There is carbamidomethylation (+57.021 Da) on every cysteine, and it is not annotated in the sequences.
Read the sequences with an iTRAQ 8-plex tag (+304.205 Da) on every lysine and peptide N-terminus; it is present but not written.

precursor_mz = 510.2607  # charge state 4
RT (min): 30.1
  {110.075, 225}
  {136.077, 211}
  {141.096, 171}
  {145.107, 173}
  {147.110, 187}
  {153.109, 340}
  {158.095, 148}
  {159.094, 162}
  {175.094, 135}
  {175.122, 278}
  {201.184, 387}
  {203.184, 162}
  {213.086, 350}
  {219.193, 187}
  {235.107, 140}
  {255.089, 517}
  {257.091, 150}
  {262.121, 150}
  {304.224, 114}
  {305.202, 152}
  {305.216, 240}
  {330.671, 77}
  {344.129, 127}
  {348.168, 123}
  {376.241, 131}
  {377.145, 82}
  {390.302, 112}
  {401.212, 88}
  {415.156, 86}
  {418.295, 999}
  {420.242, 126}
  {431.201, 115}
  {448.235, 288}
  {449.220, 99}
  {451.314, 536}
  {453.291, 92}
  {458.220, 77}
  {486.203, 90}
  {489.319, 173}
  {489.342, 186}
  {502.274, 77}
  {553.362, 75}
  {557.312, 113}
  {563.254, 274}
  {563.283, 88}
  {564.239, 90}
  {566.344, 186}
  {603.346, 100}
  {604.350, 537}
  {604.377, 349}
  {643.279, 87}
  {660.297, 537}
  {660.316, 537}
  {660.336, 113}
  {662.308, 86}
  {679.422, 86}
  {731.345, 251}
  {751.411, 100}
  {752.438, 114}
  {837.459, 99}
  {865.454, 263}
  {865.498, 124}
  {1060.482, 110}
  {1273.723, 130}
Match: IADFNLSNQAPDMAAR
Assignment confidence: 99%
Next best: none close
Modifications: only the fixed ones; Formula: C80[13C]7H140N25[15N]O28S; Theoretical neutral mass: 2037.0256 Da; Mass error: -5.8 ppm; Backbone bonds with an ion: 9 of 15; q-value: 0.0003; Residues the ladder does not order: F4-L6, S7-Q9, M13-A15
Assigned peaks: 158.10 -> y1-NH3, 175.12 -> y1, 344.13 -> PDM internal, 377.15 -> DFN internal, 390.30 -> a1, 418.30 -> b1, 431.20 -> y4-NH3, 448.24 -> y4, 486.20 -> PDMAA internal, 489.34 -> b2, 563.25 -> y5, 604.35 -> b3, 643.28 -> y6-NH3, 660.32 -> y6, 731.35 -> y7, 1060.48 -> y10

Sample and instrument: Sample species: Arachis hypogaea. Sample details: run type: fraction series; material: shell; extract: high-pH reversed-phase peptide fraction; itraq channels: mixed treatment conditions. Protease: trypsin. These spectra were measured on TripleTOF 5600.